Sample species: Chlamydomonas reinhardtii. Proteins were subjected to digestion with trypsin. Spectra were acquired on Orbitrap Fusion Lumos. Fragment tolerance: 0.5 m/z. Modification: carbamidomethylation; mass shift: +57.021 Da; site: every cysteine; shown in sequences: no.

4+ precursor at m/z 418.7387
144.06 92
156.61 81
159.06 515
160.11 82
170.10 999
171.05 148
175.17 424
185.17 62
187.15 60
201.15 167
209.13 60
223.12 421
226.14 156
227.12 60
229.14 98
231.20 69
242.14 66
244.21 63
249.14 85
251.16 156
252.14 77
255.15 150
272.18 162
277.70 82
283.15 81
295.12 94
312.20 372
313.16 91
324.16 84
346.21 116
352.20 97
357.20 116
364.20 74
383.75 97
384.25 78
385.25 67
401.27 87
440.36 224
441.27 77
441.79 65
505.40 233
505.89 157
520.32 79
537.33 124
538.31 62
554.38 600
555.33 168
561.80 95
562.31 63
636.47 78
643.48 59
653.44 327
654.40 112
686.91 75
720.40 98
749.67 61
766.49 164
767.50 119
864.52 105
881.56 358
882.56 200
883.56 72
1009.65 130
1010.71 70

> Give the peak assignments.
175.17 (y1 +R), 312.20 (y2 +H), 156.61 (y2 2+), 440.36 (y3 +K), 554.38 (y4 +N), 277.70 (y4 2+), 653.44 (y5 +V), 766.49 (y6 +L), 383.75 (y6 2+), 881.56 (y7 +D), 1009.65 (y8 +K), 505.40 (y8 2+), 561.80 (y9 2+ +L), 643.48 (y10 2+ +Y), 686.91 (y11 2+ +S), 749.67 (b12 2+), 537.33 (y4-NH3), 636.47 (y5-NH3), 864.52 (y7-NH3), 272.18 (a2), 159.06 (W immonium), 555.33 (y4 isotope), 654.40 (y5 isotope), 882.56 (y7 isotope), 1010.71 (y8 isotope)

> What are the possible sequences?
WISYLKDLVNKHR - confident